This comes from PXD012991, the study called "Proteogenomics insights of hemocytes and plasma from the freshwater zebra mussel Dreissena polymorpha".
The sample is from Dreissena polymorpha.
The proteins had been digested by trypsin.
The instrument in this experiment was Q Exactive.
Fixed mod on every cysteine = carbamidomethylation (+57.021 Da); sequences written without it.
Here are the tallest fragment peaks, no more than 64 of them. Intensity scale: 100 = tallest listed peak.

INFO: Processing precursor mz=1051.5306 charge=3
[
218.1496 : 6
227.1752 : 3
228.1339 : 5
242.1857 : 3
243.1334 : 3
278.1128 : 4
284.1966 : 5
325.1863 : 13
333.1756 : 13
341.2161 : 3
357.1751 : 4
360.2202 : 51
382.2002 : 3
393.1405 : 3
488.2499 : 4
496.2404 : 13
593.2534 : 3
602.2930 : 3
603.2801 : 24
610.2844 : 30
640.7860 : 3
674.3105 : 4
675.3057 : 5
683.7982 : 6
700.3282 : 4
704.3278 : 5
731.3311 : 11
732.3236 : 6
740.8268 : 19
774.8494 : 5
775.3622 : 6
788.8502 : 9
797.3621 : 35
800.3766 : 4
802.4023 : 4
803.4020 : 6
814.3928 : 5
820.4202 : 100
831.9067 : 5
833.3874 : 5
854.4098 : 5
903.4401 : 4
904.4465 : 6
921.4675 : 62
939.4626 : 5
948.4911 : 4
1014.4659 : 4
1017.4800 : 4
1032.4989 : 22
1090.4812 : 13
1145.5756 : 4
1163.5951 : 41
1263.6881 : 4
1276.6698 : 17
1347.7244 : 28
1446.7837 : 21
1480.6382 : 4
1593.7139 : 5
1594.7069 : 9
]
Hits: {"AELKCETSGNFENLLVALLETPINYDAK": "99%"}
PTMs: only the fixed ones | Chemical formula: C139H222N34O47S | Monoisotopic mass: 3151.5747 Da | Error: -1.5 ppm | Matched intensity: 80% | Bond coverage: 16 of 27 | Measured neutral mass: 3151.570 Da
Peak assignments: 218.1496 -> y2 | 333.1756 -> y3 | 496.2404 -> y4 | 610.2844 -> y5 | 820.4202 -> y7 | 921.4675 -> y8 | 1163.5951 -> y10 | 1276.6698 -> y11 | 1347.7244 -> y12 | 1446.7837 -> y13 | 602.2930 -> b5 | 731.3311 -> b6 | 1090.4812 -> b10 | 683.7982 -> b12^2 | 1480.6382 -> b13 | 740.8268 -> b13^2 | 1593.7139 -> b14 | 797.3621 -> b14^2 | 903.4401 -> b16^2 | 593.2534 -> y5-17 | 802.4023 -> y7-18 | 803.4020 -> y7-17 | 904.4465 -> y8-17 | 1032.4989 -> y9-18 | 1145.5756 -> y10-18 | 788.8502 -> b14-17^2 | 227.1752 -> internal-LL | 228.1339 -> internal-NL | 242.1857 -> internal-LK | 243.1334 -> internal-EL | 278.1128 -> internal-NY | 284.1966 -> internal-LVA | 325.1863 -> internal-PIN | 341.2161 -> internal-NLL | 357.1751 -> internal-ENL | 393.1405 -> internal-NYD | 488.2499 -> internal-PINY | 603.2801 -> internal-PINYD | 674.3105 -> internal-PINYDA